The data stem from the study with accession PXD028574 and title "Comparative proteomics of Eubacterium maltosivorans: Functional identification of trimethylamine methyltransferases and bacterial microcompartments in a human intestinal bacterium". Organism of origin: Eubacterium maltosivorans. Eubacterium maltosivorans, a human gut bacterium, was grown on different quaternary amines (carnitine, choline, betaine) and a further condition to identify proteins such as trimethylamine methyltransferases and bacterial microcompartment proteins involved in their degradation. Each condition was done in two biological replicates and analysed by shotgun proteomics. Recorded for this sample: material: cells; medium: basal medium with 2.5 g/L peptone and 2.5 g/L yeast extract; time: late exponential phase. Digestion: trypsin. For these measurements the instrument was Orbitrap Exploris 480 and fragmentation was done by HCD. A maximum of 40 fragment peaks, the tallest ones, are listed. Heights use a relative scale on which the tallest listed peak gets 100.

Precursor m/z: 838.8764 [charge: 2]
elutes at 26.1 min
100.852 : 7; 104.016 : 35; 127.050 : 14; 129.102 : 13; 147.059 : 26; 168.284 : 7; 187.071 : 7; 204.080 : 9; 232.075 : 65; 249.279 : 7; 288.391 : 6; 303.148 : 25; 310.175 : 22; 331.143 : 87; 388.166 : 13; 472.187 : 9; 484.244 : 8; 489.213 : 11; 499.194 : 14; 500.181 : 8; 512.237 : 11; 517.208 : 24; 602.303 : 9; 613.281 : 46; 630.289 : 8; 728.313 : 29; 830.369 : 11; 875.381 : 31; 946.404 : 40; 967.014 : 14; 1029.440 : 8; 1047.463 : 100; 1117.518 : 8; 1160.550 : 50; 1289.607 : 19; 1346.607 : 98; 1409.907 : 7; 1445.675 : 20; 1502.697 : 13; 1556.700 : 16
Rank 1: C(pam)GVGEITAFDTSDYK
Chance of being right: 90%
Formula: C72H109N17O27S | Cleavages seen: 12 of 14 | Protein match: 3-oxoacyl-[acyl-carrier-protein] synthase 2 (fabF, A0A4P9C408) | Location: 31-45 | Observed mass: 1675.738 Da | Order taken from the database: S12-D13, Y14-K15
Peak identities: 129.102 y1-H2O, 147.059 a1, 187.071 internal GE, 204.080 a2, 232.075 b2, 303.148 a3, 310.175 y2, 331.143 b3, 388.166 b4, 489.213 a5, 499.194 b5-H2O, 512.237 y4, 517.208 b5, 613.281 y5, 630.289 b6, 728.313 y6, 830.369 prec-NH3(2+), 875.381 y7, 946.404 y8, 1029.440 y9-H2O, 1047.463 y9, 1160.550 y10, 1289.607 y11, 1346.607 y12, 1445.675 y13, 1502.697 y14